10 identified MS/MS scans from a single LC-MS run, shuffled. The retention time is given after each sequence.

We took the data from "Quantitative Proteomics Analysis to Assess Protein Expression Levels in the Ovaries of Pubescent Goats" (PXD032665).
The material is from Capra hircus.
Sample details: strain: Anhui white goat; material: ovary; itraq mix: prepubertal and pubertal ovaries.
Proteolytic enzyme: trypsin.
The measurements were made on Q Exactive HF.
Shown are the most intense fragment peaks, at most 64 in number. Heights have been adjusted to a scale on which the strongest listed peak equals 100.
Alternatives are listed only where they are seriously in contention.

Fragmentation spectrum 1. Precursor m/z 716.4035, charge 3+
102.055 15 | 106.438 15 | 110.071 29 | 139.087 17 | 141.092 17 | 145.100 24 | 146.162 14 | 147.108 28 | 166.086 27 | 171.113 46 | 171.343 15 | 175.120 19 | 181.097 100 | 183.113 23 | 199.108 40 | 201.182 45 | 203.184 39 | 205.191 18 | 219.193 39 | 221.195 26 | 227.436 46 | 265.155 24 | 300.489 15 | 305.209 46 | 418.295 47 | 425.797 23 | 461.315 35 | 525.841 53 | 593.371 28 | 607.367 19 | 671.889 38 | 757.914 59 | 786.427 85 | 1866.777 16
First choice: (itraq8)-IK(itraq8)AEYEGDGIPTVF
Reliability: good, 90%
Assignments: 102.055 = imm(E) | 166.086 = y1+ | 265.155 = y2+ | 305.209 = cleaved tag | 418.295 = b1+ | 425.797 = b2++ | 461.315 = b3++ | 525.841 = b4++ | 607.367 = b5++ | 671.889 = b6++ | 757.914 = b8++ | 786.427 = b9++
Eluted at 51.1 min

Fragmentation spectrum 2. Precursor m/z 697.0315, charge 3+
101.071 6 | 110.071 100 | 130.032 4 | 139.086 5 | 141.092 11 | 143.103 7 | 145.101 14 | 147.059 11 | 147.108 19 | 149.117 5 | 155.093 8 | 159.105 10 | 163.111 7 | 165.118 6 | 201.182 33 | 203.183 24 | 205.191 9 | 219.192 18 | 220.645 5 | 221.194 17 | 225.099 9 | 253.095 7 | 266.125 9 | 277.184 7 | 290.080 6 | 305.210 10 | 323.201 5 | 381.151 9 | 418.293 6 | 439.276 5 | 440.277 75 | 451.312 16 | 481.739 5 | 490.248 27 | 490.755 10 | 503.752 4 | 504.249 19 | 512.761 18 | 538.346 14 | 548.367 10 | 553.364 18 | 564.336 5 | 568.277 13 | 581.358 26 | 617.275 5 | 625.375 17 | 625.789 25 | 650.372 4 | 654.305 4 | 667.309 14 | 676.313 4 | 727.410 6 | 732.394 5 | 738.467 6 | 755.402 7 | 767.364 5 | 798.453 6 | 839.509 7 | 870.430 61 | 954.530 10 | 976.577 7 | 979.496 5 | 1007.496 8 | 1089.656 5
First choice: (itraq8)-YIC(pam)DHQDTLSSK(itraq8)
Reliability: good, 90%
Assignments: 101.071 = imm(Q) | 110.071 = imm(H) | 266.125 = int(HQ) | 290.080 = int(C(pam)D) | 305.210 = cleaved tag | 381.151 = int(DHQ) | 440.277 = a1+ | 451.312 = y1+ | 504.249 = b5++ | 538.346 = y2+ | 553.364 = a2+ | 568.277 = b6++ | 581.358 = b2+ | 617.275 = b7-NH3++ | 625.375 = y3+ | 625.789 = b7++ | 667.309 = b8-H2O++ | 676.313 = b8++ | 727.410 = a3+ | 738.467 = y4+ | 755.402 = b3+ | 767.364 = b10-H2O++ | 839.509 = y5+ | 870.430 = b4+ | 954.530 = y6+ | 979.496 = a5+ | 1007.496 = b5+
Eluted at 38.6 min

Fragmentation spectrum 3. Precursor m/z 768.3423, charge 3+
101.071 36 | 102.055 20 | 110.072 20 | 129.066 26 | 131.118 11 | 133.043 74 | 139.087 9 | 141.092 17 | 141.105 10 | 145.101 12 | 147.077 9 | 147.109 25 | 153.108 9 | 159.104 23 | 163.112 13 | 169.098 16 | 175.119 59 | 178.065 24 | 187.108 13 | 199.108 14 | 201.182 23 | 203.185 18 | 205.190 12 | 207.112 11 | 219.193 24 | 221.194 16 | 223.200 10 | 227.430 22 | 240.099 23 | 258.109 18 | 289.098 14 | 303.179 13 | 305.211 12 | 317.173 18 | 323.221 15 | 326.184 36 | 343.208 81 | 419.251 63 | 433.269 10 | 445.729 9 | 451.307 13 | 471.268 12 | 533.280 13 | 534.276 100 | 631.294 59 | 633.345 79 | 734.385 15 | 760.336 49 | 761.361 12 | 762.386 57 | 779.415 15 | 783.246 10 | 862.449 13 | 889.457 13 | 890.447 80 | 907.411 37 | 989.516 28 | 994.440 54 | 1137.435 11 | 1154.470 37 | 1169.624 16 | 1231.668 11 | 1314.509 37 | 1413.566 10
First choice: (itraq8)-NN(deam)VEQVC(cam)C(cam)SFEC(cam)QPAR
Reliability: good, 95%
Assignments: 101.071 = imm(Q) | 102.055 = imm(E) | 133.043 = imm(C(cam)) | 169.098 = int(PA) | 175.119 = y1+ | 240.099 = int(EQ-H2O) | 258.109 = int(EQ) | 289.098 = int(C(cam)Q) | 305.211 = cleaved tag | 326.184 = y3-NH3+ | 343.208 = y3+ | 419.251 = b1+ | 471.268 = y4+ | 534.276 = b2+ | 631.294 = y5+ | 633.345 = b3+ | 760.336 = y6+ | 762.386 = b4+ | 862.449 = a5+ | 890.447 = b5+ | 907.411 = y7+ | 989.516 = b6+ | 994.440 = y8+ | 1137.435 = y9-NH3+ | 1154.470 = y9+ | 1314.509 = y10+ | 1413.566 = y11+
Eluted at 36.8 min

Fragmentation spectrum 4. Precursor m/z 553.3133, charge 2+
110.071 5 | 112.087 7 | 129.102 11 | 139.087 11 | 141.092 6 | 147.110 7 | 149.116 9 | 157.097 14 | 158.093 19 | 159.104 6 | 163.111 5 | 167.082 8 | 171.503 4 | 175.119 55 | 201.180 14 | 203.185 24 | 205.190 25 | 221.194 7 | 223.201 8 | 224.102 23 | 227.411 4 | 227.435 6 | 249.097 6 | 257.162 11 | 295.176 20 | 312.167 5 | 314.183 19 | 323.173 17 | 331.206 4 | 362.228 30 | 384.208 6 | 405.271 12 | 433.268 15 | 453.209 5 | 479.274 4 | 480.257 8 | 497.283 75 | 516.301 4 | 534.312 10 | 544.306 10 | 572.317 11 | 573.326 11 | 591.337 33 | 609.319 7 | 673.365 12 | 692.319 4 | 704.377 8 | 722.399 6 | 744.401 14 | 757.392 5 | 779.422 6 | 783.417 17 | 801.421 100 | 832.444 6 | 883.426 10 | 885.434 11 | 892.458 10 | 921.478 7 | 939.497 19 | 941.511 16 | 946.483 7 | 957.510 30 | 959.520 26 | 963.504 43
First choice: (itraq8)-GATGP(ox)AGVR
Reliability: good, 90%
Assignments: 112.087 = imm(R-NH3) | 158.093 = y1-NH3+ | 175.119 = y1+ | 257.162 = y2-NH3+ | 314.183 = y3-NH3+ | 331.206 = y3+ | 362.228 = b1+ | 405.271 = a2+ | 433.268 = b2+ | 516.301 = b3-H2O+ | 534.312 = b3+ | 544.306 = parent-H2O++ | 572.317 = y6+ | 573.326 = b4-H2O+ | 591.337 = b4+ | 673.365 = y7+ | 704.377 = b5+ | 744.401 = y8+ | 832.444 = b7+
Eluted at 18.4 min

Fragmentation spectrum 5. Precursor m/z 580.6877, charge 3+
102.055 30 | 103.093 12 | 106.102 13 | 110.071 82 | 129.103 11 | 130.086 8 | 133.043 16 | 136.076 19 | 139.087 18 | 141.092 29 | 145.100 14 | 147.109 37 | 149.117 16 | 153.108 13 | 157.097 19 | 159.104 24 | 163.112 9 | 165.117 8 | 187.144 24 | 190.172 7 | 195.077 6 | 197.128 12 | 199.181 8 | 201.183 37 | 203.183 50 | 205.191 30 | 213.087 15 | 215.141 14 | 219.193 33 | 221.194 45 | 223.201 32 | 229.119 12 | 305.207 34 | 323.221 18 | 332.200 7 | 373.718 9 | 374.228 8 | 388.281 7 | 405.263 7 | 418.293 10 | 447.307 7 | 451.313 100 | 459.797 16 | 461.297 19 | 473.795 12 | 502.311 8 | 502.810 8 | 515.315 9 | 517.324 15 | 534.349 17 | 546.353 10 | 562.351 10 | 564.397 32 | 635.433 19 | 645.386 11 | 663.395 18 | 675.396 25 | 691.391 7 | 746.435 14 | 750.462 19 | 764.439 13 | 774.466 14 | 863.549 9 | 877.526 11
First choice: TK(itraq8)ETLLDAIK(itraq8)
Reliability: good, 90%
Assignments: 102.055 = imm(E) | 332.200 = b3++ | 373.718 = b4-H2O++ | 451.313 = y1+ | 517.324 = b2-NH3+ | 534.349 = b2+ | 564.397 = y2+ | 635.433 = y3+ | 645.386 = b9++ | 663.395 = b3+ | 746.435 = b4-H2O+ | 750.462 = y4+ | 764.439 = b4+ | 863.549 = y5+ | 877.526 = b5+
Eluted at 40.1 min

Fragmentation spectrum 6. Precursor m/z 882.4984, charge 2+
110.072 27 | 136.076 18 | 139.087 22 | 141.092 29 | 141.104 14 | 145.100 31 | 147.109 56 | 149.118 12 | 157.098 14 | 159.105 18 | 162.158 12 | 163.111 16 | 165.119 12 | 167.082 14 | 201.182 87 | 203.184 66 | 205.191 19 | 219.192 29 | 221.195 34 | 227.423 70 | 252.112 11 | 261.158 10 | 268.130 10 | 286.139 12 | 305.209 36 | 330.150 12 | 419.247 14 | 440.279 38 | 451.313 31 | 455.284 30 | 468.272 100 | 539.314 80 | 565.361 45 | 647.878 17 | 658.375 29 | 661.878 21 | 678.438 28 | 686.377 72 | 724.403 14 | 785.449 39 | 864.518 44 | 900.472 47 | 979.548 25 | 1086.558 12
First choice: (itraq8)-YAFVN(deam)WINK(itraq8)
Reliability: firm, 99%
Assignments: 136.076 = imm(Y) | 305.209 = cleaved tag | 440.279 = a1+ | 451.313 = y1+ | 468.272 = b1+ | 539.314 = b2+ | 565.361 = y2+ | 658.375 = a3+ | 678.438 = y3+ | 686.377 = b3+ | 785.449 = b4+ | 864.518 = y4+ | 900.472 = b5+ | 979.548 = y5+ | 1086.558 = b6+
Eluted at 49.6 min

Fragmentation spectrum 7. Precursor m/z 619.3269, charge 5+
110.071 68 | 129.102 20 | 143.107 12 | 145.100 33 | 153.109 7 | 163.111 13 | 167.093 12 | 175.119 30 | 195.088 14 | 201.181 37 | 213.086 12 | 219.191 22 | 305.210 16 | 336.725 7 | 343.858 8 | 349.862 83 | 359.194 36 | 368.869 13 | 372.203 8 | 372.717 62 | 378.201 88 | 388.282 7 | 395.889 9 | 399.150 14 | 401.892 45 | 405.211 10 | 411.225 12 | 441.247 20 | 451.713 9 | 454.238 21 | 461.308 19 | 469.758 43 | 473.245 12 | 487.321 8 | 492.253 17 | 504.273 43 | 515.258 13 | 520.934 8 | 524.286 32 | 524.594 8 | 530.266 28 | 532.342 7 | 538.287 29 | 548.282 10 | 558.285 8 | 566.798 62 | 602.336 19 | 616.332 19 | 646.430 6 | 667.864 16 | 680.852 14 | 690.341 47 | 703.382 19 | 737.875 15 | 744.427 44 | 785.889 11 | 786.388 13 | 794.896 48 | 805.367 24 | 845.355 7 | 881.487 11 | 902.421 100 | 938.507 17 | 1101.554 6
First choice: (itraq8)-RAPDHGHGVEGGNVAK(itraq8)PDADVTER
Reliability: firm, 99%
Assignments: 110.071 = imm(H) | 167.093 = int(HG-CO) | 175.119 = y1+ | 195.088 = int(HG) | 213.086 = int(PD) | 305.210 = cleaved tag | 359.194 = b7+++ | 372.717 = b4++ | 378.201 = b8+++ | 399.150 = int(PDAD) | 405.211 = y3+ | 411.225 = b9+++ | 441.247 = b5++ | 451.713 = y8++ | 454.238 = b10+++ | 461.308 = b1+ | 469.758 = b6++ | 473.245 = b11+++ | 492.253 = b12+++ | 504.273 = y4+ | 530.266 = b13+++ | 538.287 = b7++ | 558.285 = b8-NH3++ | 566.798 = b8++ | 616.332 = b9++ | 667.864 = y9++ | 680.852 = b10++ | 690.341 = y6+ | 703.382 = y10++ | 737.875 = b12++ | 744.427 = b4+ | 785.889 = b13-H2O++ | 786.388 = b13-NH3++ | 794.896 = b13++ | 805.367 = y7+ | 881.487 = b5+ | 902.421 = y8+ | 938.507 = b6+
Eluted at 23.6 min

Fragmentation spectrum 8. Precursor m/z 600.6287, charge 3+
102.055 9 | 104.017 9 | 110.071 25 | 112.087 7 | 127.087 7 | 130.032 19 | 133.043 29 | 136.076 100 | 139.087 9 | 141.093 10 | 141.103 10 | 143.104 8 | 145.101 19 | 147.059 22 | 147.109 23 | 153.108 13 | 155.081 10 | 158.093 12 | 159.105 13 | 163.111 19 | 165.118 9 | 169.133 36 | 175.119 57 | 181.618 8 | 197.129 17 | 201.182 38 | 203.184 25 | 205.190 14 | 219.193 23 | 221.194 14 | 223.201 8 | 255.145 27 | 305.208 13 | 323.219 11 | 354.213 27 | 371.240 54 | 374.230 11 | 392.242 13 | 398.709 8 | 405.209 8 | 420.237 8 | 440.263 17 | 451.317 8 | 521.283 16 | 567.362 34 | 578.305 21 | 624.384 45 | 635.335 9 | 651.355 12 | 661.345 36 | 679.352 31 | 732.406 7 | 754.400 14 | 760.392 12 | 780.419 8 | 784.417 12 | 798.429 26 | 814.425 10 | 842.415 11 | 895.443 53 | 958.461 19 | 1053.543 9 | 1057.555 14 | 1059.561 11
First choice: (itraq8)-SEGTYC(cam)C(pam)GPVPVR
Reliability: good, 90%
Assignments: 102.055 = imm(E) | 112.087 = imm(R-NH3) | 127.087 = int(GP-CO) | 133.043 = imm(C(cam)) | 136.076 = imm(Y) | 155.081 = int(GP) | 158.093 = y1-NH3+ | 169.133 = int(PV-CO) | 175.119 = y1+ | 197.129 = int(PV) | 354.213 = y3-NH3+ | 371.240 = y3+ | 392.242 = b1+ | 521.283 = b2+ | 567.362 = y5+ | 578.305 = b3+ | 624.384 = y6+ | 661.345 = b4-H2O+ | 679.352 = b4+ | 798.429 = y7+ | 814.425 = a5+ | 842.415 = b5+ | 958.461 = y8+
Eluted at 31.4 min

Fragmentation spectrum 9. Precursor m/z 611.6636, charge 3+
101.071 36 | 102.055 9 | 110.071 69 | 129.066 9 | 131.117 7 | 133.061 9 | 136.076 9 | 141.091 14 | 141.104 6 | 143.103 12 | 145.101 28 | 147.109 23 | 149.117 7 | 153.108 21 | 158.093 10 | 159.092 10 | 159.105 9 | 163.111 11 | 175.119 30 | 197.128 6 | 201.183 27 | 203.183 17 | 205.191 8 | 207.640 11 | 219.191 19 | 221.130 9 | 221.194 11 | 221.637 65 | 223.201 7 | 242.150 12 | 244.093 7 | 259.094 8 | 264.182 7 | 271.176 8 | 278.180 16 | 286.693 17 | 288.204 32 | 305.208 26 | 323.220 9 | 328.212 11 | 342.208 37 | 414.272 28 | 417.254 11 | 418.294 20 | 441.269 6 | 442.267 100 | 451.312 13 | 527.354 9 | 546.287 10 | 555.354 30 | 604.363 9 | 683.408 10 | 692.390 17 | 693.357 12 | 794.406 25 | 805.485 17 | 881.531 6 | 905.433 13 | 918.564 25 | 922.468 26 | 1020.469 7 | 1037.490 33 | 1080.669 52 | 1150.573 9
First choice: (itraq8)-HLQIN(deam)QTFEELR
Reliability: firm, 99%
Assignments: 101.071 = imm(Q) | 102.055 = imm(E) | 110.071 = imm(H) | 158.093 = y1-NH3+ | 175.119 = y1+ | 221.637 = b1++ | 242.150 = int(LQ) | 244.093 = int(N(deam)Q) | 259.094 = int(EE) | 271.176 = y2-NH3+ | 278.180 = b2++ | 288.204 = y2+ | 342.208 = b3++ | 414.272 = a1+ | 442.267 = b1+ | 527.354 = a2+ | 546.287 = y4+ | 555.354 = b2+ | 683.408 = b3+ | 693.357 = y5+ | 794.406 = y6+ | 905.433 = y7-NH3+ | 922.468 = y7+ | 1020.469 = y8-NH3+ | 1037.490 = y8+ | 1150.573 = y9+
Eluted at 41.1 min

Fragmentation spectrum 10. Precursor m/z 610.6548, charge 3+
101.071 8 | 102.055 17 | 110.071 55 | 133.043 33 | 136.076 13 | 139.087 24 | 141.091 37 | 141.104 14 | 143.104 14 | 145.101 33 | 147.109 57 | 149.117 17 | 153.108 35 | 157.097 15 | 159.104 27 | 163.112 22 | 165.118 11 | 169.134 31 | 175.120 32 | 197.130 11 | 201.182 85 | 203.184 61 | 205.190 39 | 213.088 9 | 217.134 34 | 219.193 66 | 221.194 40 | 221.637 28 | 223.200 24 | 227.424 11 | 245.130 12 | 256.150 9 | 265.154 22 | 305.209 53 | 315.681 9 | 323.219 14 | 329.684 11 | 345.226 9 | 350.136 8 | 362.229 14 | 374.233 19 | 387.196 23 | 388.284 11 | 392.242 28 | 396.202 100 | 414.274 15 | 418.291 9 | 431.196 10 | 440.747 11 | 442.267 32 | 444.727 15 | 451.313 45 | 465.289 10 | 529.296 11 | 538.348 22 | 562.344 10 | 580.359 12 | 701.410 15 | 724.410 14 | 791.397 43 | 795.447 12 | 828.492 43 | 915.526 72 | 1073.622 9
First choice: (itraq8)-HSFDPFADASK(itraq8)
Reliability: firm, 99%
Assignments: 110.071 = imm(H) | 221.637 = b1++ | 256.150 = b2-H2O++ | 265.154 = b2++ | 305.209 = cleaved tag | 329.684 = b3-H2O++ | 387.196 = b4-H2O++ | 396.202 = b4++ | 414.274 = a1+ | 442.267 = b1+ | 444.727 = b5++ | 451.313 = y1+ | 529.296 = b2+ | 538.348 = y2+ | 724.410 = y4+ | 791.397 = b4+ | 795.447 = y5+
Eluted at 37.6 min